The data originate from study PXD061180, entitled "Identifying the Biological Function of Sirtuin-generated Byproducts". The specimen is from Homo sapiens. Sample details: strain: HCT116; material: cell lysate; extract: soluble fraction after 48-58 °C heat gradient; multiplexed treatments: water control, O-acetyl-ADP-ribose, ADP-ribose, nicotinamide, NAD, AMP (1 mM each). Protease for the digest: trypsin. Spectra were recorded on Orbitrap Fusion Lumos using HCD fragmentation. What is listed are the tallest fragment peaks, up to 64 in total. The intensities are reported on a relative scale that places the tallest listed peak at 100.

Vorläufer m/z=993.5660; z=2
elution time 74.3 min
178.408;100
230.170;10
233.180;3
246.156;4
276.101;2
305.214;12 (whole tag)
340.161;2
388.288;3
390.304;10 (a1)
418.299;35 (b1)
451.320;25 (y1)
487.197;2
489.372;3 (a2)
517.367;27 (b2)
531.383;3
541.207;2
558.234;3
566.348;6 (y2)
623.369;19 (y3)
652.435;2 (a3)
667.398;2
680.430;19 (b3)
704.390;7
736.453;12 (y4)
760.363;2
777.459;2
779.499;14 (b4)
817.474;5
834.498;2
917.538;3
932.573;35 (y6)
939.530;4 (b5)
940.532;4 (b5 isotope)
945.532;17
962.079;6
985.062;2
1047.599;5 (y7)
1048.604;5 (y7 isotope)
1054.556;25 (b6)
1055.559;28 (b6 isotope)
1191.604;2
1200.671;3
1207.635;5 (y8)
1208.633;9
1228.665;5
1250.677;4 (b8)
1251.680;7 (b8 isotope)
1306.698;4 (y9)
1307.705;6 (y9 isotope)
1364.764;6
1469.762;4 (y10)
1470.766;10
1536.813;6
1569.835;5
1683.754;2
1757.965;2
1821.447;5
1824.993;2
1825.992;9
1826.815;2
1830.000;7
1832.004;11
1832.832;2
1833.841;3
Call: [+304.2071]-LVYVC[+57.0215]DPVLGDK[+304.2071]
Reliability: 99%
PTMs: a TMTpro tag on the N-terminus, carbamidomethylation on C5 and a TMTpro tag on K12
Formula: C78[13C]14H150N16[15N]4O25S
Theoretical neutral mass: 1985.1153 Da
Mass error: +1.1 ppm
Explained intensity: 53%
Protein: Pyridoxal kinase (PDXK, O00764)
Location: 108-119
Protein's organism: Homo sapiens
Neutral mass: 1985.117 Da
Stretches of unproven order: P7-V8